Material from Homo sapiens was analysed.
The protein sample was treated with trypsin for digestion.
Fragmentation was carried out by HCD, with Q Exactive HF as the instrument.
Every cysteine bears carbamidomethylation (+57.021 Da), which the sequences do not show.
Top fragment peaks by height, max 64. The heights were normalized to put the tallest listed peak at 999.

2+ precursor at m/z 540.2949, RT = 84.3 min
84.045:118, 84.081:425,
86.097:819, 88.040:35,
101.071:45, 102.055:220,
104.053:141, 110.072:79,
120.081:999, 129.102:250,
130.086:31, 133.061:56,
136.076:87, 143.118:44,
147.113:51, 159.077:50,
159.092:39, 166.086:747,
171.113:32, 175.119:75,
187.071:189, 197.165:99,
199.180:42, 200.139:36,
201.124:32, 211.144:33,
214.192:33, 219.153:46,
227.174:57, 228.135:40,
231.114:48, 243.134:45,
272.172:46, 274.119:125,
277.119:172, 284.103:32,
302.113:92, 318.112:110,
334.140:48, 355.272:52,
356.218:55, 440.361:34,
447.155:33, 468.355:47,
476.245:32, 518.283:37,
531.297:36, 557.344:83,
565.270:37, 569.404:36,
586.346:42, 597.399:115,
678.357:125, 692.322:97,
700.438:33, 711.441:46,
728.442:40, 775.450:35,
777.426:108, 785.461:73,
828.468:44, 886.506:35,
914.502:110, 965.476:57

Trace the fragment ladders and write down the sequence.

Precursor m/z = 540.2949, charge = 2+, neutral mass = 1078.575 Da.

b series, read from the N-terminus, beginning at a proton (1.007):
b 355.272: +354.265 = a stretch that the mass alone does not identify
b 468.355: +113.083 = L/I
b 597.399: +129.044 = E
b 728.442: +131.043 = M
b 785.461: +57.019 = G
b 914.502: +129.041 = E
Delta (MH+ - H2O - last b): 147.07 = F

So far the sequence reads [gap 354.265]LEMGEF, with masses in place of the unread parts. I and L are not distinguished.

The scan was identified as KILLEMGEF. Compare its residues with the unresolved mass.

KIL weighs 354.263, for the gap of 354.265.
Peptide mass: 1078.573 Da (calculated).

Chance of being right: 0.99
Peak annotations:
| m/z | ion |
|---|---|
| 84.045 | imm. E-18 |
| 84.081 | imm. K-17 |
| 86.097 | imm. L/I |
| 102.055 | imm. E |
| 104.053 | imm. M |
| 120.081 | imm. F |
| 159.077 | internal GE-28 |
| 166.086 | y1 |
| 187.071 | internal GE |
| 199.180 | internal IL-28 |
| 214.192 | a2 |
| 227.174 | internal IL |
| 243.134 | internal LE |
| 277.119 | y2-18 |
| 318.112 | internal EMG |
| 334.140 | y3-18 |
| 355.272 | b3 |
| 356.218 | internal LLE |
| 440.361 | a4 |
| 447.155 | internal EMGE |
| 468.355 | b4 |
| 569.404 | a5 |
| 597.399 | b5 |
| 728.442 | b6 |
| 785.461 | b7 |
| 886.506 | a8 |
| 914.502 | b8 |